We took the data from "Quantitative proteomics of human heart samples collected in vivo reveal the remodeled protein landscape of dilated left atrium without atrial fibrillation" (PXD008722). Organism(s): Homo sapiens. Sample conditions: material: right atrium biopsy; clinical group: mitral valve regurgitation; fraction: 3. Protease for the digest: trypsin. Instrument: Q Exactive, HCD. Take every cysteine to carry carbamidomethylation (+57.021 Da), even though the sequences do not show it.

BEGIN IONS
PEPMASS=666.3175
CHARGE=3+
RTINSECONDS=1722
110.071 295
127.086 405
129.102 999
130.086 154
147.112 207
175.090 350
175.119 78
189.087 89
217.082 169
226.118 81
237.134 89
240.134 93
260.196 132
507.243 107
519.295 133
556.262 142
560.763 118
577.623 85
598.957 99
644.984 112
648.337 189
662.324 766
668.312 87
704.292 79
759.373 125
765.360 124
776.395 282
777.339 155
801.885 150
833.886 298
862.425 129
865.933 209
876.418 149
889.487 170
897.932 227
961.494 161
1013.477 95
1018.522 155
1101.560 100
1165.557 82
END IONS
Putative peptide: AMKDEEKM[Oxidation]ELQEMQLK
Reliability: about even
Runners-up: AMKDEEKM[Oxidation]EIQEMQLK (about even)
These differ only by I and L, which have the same mass.
Identified fragments, assuming the first: y1-H2O 129.102, a2 175.090, y13++ 833.886, y6 776.395, y14++ 897.932, y14-CH4SO++ 865.933, y1 147.112, y5 648.337, y7 889.487, y8 1018.522, y1-NH3 130.086, y13-CH4SO++ 801.885, y13+++ 556.262, y4 519.295, y2 260.196, y6-NH3 759.373, prec-CH4SO+++ 644.984, y9-CH4SO 1101.560, y14+++ 598.957, y9 1165.557, b6 704.292